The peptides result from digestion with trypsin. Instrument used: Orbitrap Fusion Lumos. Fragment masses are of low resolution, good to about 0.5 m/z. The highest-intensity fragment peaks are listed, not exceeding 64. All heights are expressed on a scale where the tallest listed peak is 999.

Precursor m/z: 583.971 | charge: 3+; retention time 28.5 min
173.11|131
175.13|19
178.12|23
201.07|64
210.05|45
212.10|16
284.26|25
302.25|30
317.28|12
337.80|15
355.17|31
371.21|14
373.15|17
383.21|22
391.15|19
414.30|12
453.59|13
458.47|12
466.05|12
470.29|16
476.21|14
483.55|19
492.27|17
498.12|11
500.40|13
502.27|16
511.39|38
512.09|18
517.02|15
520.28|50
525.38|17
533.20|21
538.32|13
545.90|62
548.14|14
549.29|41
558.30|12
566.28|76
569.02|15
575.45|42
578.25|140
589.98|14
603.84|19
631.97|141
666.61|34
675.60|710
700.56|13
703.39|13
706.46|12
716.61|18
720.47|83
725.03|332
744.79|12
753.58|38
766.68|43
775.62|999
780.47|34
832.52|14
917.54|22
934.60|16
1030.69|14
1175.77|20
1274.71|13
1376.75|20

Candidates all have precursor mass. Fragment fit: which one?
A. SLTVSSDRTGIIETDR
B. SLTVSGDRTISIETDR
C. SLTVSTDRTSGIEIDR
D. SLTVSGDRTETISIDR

The answer is B. b and y ions matched to peaks: 13 for A, 15 for B, 7 for C and 11 for D.

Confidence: 0.99
Assignments: {"a2": 173.11, "b3-H2O": 284.26, "b3": 302.25, "b4-H2O": 383.21, "y4": 520.28, "y9^2": 545.90, "precursor-H2O^3": 578.25, "y11^2": 631.97, "y12-H2O^2": 666.61, "y12^2": 675.60, "y6": 720.47, "y13^2": 725.03, "y14-H2O^2": 766.68, "y14^2": 775.62, "b9": 917.54}